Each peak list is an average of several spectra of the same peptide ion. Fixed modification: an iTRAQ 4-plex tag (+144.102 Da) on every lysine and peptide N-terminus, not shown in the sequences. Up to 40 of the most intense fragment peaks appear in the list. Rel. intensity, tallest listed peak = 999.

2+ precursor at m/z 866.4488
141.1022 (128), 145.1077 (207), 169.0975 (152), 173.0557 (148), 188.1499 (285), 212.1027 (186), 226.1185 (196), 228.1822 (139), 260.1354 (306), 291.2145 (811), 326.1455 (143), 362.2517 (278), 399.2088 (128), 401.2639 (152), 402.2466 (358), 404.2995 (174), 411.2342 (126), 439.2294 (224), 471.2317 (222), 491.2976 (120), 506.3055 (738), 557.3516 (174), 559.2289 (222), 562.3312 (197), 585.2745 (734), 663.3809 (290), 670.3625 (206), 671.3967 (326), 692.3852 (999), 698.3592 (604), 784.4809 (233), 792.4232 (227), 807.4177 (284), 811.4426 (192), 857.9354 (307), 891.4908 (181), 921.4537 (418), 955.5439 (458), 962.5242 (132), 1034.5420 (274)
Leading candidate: DPNNLLNDWSQK - 0.99
Mods: only the fixed ones
Formula: C70[13C]6H118N20[15N]2O24
Calculated monoisotopic mass: 1730.8831 Da
Bonds covered: 9 of 11
Order not fixed by the main ion series: P2-N3, S10-Q11
Assigned peaks:
141.1022 128 unassigned
145.1077 207 tag ion
169.0975 152 unassigned
173.0557 148 unassigned
188.1499 285 unassigned
212.1027 186 int. PN
226.1185 196 unassigned
228.1822 139 unassigned
260.1354 306 b1
291.2145 811 y1
326.1455 143 int. PNN
362.2517 278 unassigned
399.2088 128 unassigned
401.2639 152 y2-H2O
402.2466 358 y2-NH3
404.2995 174 unassigned
411.2342 126 unassigned
439.2294 224 int. PNNL
471.2317 222 b3
491.2976 120 unassigned
506.3055 738 y3
557.3516 174 unassigned
559.2289 222 unassigned
562.3312 197 unassigned
585.2745 734 b4
663.3809 290 unassigned
670.3625 206 a5
671.3967 326 unassigned
692.3852 999 y4
698.3592 604 b5
784.4809 233 unassigned
792.4232 227 unassigned
807.4177 284 y5
811.4426 192 b6
857.9354 307 precursor-NH3++
891.4908 181 unassigned
921.4537 418 y6
955.5439 458 unassigned
962.5242 132 unassigned
1034.5420 274 y7

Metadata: organism=Plasmodium falciparum. Ion dissociation was performed by HCD.